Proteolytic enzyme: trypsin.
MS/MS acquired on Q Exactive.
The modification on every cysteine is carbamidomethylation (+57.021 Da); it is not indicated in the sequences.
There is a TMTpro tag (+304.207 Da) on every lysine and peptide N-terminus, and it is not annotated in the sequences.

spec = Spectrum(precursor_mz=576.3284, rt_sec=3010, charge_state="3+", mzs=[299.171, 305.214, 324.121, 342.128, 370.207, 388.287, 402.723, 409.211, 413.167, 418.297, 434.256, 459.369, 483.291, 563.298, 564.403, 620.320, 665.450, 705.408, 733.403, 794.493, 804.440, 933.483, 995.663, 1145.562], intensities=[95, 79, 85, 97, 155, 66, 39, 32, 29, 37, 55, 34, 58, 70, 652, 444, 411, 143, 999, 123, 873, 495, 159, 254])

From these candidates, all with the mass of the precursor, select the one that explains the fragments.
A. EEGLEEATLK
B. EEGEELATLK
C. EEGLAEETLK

(C)

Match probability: 99%
Ion assignments: intact tag 305.214; b1 434.256; b2 563.298; y2 564.403; b3 620.320; y3 665.450; a4 705.408; b4 733.403; y4 794.493; b5 804.440; b6 933.483; b8-H2O 1145.562